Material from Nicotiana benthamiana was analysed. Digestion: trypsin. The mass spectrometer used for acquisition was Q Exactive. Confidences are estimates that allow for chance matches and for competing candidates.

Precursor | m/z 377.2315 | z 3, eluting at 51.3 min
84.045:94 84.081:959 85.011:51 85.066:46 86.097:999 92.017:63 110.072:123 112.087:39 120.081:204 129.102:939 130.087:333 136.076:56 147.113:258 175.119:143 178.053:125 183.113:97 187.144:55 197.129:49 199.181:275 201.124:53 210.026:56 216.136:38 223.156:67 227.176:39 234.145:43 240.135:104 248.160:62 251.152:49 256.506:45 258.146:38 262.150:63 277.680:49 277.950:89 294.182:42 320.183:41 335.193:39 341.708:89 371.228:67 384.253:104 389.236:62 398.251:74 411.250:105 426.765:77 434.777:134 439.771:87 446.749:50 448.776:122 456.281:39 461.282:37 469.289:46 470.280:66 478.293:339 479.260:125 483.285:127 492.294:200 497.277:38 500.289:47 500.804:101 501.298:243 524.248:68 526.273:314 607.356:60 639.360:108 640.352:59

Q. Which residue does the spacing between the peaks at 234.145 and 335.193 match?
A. gap=101.048; residue=threonine (T); residue mass=101.048

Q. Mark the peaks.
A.
m/z 147.113: y1 +K
m/z 234.145: y2 +S
m/z 335.193: y3 +T
m/z 398.251: b4
m/z 277.680: b5++ +R
m/z 341.708: b6++ +Q
m/z 448.776: b8++ +IT
m/z 492.294: b9++ +S
m/z 129.102: y1-H2O
m/z 130.087: y1-NH3
m/z 216.136: y2-H2O
m/z 500.289: y9-NH3++
m/z 439.771: b8-H2O++
m/z 483.285: b9-H2O++
m/z 371.228: parent-H2O+++
m/z 84.045: Q-NH3 immonium
m/z 84.081: K-NH3 immonium
m/z 86.097: L/I immonium
m/z 112.087: R-NH3 immonium

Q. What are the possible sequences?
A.
  LRAGRQITSK: 0.99